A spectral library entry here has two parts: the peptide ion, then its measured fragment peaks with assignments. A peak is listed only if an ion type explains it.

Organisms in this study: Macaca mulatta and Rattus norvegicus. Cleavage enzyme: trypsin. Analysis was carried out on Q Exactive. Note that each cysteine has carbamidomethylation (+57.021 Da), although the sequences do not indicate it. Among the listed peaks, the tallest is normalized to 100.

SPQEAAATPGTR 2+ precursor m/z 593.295
84.045, 34 = imm E-H2O
101.071, 52 = imm Q
157.097, 17 = a2
175.118, 18 = y1
185.092, 17 = b2
329.144, 11 = internal-QEA
430.241, 19 = y4
442.192, 17 = b4
492.249, 19 = y10-H2O++
531.287, 15 = y5
602.321, 56 = y6
673.363, 63 = y7
744.401, 73 = y8
873.438, 100 = y9
1001.496, 17 = y10
P(correct): 99%

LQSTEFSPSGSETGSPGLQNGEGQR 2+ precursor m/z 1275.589
175.118, 6 = y1
242.150, 8 = b2
360.198, 18 = y3
660.302, 21 = y6
788.367, 7 = y7
1055.514, 92 = y10
1199.567, 25 = y12
1300.617, 19 = y13
1573.716, 10 = y16
1660.726, 8 = y17
1757.799, 100 = y18
1844.816, 34 = y19
1991.887, 9 = y20
P(correct): 99%

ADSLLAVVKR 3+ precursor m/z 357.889
84.081, 15 = imm K-NH3
86.097, 100 = imm L/I
88.040, 5 = imm D
157.133, 7 = internal-LA-CO
159.076, 31 = a2
171.113, 2 = internal-AV
173.128, 54 = internal-SL-CO
175.072, 2 = internal-DS-CO
175.119, 27 = y1
185.128, 7 = internal-LA
187.071, 24 = b2
199.181, 11 = internal-LL-CO
201.123, 27 = internal-SL
203.066, 5 = internal-DS
227.175, 6 = internal-LL
228.169, 2 = internal-VK
251.179, 4 = y4++
286.186, 4 = y2-NH3
286.697, 12 = y5++
298.139, 21 = internal-DSL-H2O
303.214, 10 = y2
314.208, 8 = internal-SLL
316.150, 7 = internal-DSL
343.238, 16 = y6++
399.780, 4 = y7++
402.282, 23 = y3
443.295, 4 = y8++
501.350, 47 = y4
572.386, 93 = y5
685.470, 67 = y6
P(correct): 99%